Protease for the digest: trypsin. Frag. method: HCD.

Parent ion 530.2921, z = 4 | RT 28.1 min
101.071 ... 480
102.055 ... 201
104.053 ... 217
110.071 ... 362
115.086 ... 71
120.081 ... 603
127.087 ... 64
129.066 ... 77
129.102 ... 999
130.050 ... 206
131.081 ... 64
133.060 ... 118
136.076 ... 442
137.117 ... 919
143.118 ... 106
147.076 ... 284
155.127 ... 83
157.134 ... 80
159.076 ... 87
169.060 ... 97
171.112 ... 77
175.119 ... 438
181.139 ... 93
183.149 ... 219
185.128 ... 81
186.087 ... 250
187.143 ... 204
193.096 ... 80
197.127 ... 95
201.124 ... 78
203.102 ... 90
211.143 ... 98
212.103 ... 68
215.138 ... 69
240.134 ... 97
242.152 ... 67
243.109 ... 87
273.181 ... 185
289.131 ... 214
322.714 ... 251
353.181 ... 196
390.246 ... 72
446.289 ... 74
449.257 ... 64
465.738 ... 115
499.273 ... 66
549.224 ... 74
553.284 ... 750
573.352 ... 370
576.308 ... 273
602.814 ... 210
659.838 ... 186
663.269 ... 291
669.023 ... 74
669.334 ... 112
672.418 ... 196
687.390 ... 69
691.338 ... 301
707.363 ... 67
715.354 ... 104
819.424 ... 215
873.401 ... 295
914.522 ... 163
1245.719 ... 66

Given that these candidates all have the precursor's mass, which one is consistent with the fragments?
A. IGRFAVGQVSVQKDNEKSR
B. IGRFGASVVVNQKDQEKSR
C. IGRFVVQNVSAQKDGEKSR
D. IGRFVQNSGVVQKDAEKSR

It's C: IGRFVVQNVSAQKDGEKSR. Looking at matched b and y ions, we get 4 for A, 4 for B, 13 for C and 6 for D.

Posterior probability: 99%
Fragment matches:
imm Q 101.071
imm E 102.055
imm F 120.081
a2 143.118
b2 171.112
y1 175.119
y3 390.246
b8-NH3++ 449.257
y8-NH3++ 465.738
y10++ 553.284
b5 573.352
y5 576.308
y11++ 602.814
y12++ 659.838
y18+++ 669.023
b6 672.418
y6 691.338
y13-NH3++ 715.354
y7 819.424
b8 914.522